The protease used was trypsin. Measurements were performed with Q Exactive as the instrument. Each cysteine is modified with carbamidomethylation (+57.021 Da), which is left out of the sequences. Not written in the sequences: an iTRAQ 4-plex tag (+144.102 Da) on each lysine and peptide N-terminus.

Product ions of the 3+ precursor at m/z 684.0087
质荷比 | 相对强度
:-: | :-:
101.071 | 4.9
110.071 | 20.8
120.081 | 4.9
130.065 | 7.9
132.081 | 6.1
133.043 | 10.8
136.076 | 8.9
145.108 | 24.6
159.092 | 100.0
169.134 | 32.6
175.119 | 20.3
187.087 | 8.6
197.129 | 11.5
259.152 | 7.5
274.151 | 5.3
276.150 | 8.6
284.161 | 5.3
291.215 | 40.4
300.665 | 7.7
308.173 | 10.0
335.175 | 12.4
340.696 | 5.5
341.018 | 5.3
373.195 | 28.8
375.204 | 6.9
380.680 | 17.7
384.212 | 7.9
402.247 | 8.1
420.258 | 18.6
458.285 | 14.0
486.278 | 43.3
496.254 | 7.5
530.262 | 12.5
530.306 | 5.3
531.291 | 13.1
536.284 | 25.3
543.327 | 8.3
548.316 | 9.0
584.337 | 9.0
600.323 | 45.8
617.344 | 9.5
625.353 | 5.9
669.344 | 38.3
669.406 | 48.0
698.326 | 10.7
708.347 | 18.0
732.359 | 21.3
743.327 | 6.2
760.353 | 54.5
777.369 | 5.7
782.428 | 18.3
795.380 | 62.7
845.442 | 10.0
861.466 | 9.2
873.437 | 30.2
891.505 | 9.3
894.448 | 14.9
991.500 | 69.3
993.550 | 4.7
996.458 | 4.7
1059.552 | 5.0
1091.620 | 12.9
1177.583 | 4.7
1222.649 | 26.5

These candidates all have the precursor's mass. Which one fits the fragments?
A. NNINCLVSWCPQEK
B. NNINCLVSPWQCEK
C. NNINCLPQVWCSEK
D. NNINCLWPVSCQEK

D
Matching b and y ions: 11 for A, 11 for B, 9 for C and 15 for D.

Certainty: 99%
Peak assignments:
m/z 291.215: y1
m/z 420.258: y2
m/z 548.316: y3
m/z 708.347: y4
m/z 795.380: y5
m/z 894.448: y6
m/z 991.500: y7
m/z 496.254: y7++
m/z 1177.583: y8
m/z 259.152: b1
m/z 373.195: b2
m/z 486.278: b3
m/z 600.323: b4
m/z 760.353: b5
m/z 873.437: b6
m/z 402.247: y2-H2O
m/z 530.306: y3-H2O
m/z 531.291: y3-NH3
m/z 777.369: y5-H2O
m/z 743.327: b5-NH3
m/z 458.285: a3
m/z 732.359: a5
m/z 845.442: a6
m/z 169.134: internal-PV-CO
m/z 197.129: internal-PV
m/z 284.161: internal-PVS
m/z 101.071: immonium Q
m/z 133.043: immonium C(cam)
m/z 159.092: immonium W
m/z 145.108: tag ion